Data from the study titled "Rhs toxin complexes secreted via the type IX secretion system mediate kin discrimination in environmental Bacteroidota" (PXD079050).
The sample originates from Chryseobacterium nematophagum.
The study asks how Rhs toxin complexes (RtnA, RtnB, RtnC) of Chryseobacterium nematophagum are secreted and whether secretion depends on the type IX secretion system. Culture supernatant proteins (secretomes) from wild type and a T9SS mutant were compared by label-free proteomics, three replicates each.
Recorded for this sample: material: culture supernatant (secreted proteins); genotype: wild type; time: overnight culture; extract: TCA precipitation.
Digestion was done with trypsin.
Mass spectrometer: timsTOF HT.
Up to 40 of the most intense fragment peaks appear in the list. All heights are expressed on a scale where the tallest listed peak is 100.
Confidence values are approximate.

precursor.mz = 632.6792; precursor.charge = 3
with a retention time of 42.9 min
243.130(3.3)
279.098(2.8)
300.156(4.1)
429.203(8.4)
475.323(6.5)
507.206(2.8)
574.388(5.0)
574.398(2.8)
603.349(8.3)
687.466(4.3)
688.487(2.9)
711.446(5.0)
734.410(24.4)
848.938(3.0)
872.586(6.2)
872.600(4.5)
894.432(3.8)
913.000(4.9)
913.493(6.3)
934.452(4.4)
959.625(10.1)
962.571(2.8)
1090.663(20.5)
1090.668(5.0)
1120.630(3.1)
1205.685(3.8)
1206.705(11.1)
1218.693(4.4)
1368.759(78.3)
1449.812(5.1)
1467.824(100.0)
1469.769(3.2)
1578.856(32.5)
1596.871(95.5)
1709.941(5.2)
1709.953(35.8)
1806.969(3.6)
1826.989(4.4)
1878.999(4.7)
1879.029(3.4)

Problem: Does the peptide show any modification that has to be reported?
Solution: No reportable modification.

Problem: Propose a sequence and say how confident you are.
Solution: ADIEVYDMSGKLVISKK
Match probability: 99%

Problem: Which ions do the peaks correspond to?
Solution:
- int(YD), 279.098
- b3, 300.156
- b4, 429.203
- y4, 475.323
- int(EVYD), 507.206
- y5, 574.388
- y11^2+, 603.349
- y6, 687.466
- y13^2+, 734.410
- y8, 872.586
- y16^2+, 913.000
- y9, 959.625
- y10, 1090.663
- y11, 1205.685
- y12, 1368.759
- y13-18, 1449.812
- y13, 1467.824
- y14-18, 1578.856
- y14, 1596.871
- y15, 1709.953
- y16-18, 1806.969

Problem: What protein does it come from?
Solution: T9SS C-terminal target domain-containing protein (D1631_00675, A0A3M7TED3), residues 601 to 617 (other genes whose proteins hold it: 1).